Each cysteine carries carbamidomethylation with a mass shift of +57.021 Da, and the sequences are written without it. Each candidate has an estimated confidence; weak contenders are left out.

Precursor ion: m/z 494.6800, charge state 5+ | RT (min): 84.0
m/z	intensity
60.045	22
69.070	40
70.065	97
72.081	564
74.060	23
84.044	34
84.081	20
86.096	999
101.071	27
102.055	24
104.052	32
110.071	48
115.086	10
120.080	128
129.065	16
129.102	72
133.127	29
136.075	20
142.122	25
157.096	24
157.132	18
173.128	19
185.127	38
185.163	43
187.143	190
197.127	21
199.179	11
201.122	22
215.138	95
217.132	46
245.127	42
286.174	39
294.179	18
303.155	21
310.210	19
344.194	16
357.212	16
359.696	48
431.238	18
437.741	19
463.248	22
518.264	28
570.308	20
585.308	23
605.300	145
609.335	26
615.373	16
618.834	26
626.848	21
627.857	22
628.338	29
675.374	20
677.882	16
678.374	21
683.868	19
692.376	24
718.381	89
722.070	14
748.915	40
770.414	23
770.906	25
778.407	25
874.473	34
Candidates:
  ITLAAFKQHLEPFVGVLSSHFK, 0.99
Modified residues: none
Elemental formula: C118H181N29O29
Calculated mass: 2468.3580 Da
Precursor mass error: +2.3 ppm
Share of listed intensity explained: 85%
Backbone bonds with an ion: 11 of 21
Protein: Ubiquitin carboxyl-terminal hydrolase 47 (USP47, Q96K76)
Observed mass: 2468.364 Da
Fragment annotation:
m/z 74.060: y1++
m/z 294.179: y2
m/z 431.238: y3
m/z 518.264: y4
m/z 605.300: y5
m/z 303.155: y5++
m/z 718.381: y6
m/z 359.696: y6++
m/z 874.473: y8
m/z 437.741: y8++
m/z 609.335: y11++
m/z 215.138: b2
m/z 626.848: b11++
m/z 675.374: b12++
m/z 748.915: b13++
m/z 129.102: y1-H2O
m/z 197.127: b2-H2O
m/z 310.210: b3-H2O
m/z 187.143: a2
m/z 157.096: int(VG)
m/z 157.132: int(LA-CO)
m/z 173.128: int(LS-CO)
m/z 185.127: int(LA)
m/z 201.122: int(LS)
m/z 217.132: int(PF-CO)
m/z 245.127: int(PF)
m/z 286.174: int(TLA)
m/z 344.194: int(PFV)
m/z 357.212: int(TLAA)
m/z 60.045: Imm-S
m/z 70.065: Imm-P
m/z 72.081: Imm-V
m/z 84.044: Imm-E-H2O
m/z 84.081: Imm-K-NH3
m/z 86.096: Imm-L/I
m/z 101.071: Imm-Q
m/z 102.055: Imm-E
m/z 110.071: Imm-H
m/z 120.080: Imm-F

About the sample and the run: This one is from Homo sapiens. Digest: trypsin. Fragmentation mode: HCD.